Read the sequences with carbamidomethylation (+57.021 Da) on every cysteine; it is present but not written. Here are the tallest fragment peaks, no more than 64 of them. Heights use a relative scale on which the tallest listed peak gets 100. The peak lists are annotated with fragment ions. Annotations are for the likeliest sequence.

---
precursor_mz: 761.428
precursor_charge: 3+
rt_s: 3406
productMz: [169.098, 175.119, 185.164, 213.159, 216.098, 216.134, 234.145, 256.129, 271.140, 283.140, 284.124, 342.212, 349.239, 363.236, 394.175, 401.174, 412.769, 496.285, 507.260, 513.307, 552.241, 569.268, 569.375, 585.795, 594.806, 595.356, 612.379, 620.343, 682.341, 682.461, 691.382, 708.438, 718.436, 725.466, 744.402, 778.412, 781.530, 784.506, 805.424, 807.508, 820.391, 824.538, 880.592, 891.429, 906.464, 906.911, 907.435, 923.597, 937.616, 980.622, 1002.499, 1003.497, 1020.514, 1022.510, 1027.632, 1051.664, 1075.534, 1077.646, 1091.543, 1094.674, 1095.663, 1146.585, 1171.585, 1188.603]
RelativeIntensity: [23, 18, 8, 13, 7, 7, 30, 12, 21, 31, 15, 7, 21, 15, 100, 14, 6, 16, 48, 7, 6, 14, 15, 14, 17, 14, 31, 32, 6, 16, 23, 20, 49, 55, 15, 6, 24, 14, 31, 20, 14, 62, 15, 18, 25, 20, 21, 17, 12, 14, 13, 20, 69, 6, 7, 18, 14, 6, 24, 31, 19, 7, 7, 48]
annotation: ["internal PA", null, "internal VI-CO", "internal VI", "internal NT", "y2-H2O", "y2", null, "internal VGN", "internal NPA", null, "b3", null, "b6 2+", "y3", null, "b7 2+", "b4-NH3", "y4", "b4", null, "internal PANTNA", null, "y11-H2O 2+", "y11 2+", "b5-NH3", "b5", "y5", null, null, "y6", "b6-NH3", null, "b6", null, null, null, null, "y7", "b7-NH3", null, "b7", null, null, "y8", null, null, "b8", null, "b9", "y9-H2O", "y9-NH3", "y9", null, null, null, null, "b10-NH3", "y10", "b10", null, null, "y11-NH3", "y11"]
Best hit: KNVK[Carbamyl]VIVVGNPANTNALICSK
Match confidence: very likely, 90%
PTMs: carbamylation on K4
Elemental formula: C98H172N30O30S
Share of listed intensity explained: 70%
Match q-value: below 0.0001

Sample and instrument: The sample derives from Dreissena polymorpha. The digestion used trypsin. MS/MS acquired on Q Exactive HF.